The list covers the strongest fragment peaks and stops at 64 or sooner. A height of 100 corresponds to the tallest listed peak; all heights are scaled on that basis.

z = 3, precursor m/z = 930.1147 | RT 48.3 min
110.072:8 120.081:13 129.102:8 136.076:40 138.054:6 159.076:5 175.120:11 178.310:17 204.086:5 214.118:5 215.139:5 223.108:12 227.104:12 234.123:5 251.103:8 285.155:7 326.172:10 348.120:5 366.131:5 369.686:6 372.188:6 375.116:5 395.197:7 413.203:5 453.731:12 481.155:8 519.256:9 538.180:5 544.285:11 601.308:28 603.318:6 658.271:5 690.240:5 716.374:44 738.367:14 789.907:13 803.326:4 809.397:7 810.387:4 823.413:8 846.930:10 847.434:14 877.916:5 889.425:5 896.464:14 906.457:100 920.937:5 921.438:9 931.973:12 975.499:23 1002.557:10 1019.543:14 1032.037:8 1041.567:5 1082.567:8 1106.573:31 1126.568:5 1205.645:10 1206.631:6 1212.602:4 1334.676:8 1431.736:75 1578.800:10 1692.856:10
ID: YSDN[Deamidated]GSTLSAVNFPEVSLPAHGPNASR (high)
Modified residues: deamidation on N4 | Chemical formula: C120H182N34O43 | Monoisotopic mass: 2787.3100 Da | Precursor mass error: +4.4 ppm | Backbone bonds with an ion: 22 of 26 | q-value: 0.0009 | Precursor neutral mass: 2787.322 Da
Peaks accounted for:
110.072 Imm-H
120.081 Imm-F
136.076 Imm-Y
159.076 internal SA
175.120 y1
214.118 internal VN
215.139 internal TL
223.108 a2
227.104 internal PE
251.103 b2
285.155 internal AVN
326.172 internal PEV
348.120 b3-H2O
366.131 b3
369.686 y7^2
372.188 internal SAVN
375.116 internal SDN[Deamidated]G
413.203 internal PEVS
453.731 y9^2
481.155 b4
538.180 b5
544.285 y5
601.308 y6
603.318 y12^2
716.374 y14^2
738.367 y7
789.907 y15^2
809.397 y8
846.930 y16^2
847.434 y16^2 13C
889.425 y9-NH3
896.464 y17^2
906.457 y9
931.973 y18^2
975.499 y19^2
1019.543 y10
1032.037 y20^2
1082.567 y21^2
1106.573 y11
1205.645 y12
1334.676 y13
1431.736 y14
1578.800 y15
1692.856 y16

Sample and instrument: enzyme=trypsin. The instrument was Orbitrap Fusion Lumos, and the fragmentation method was HCD.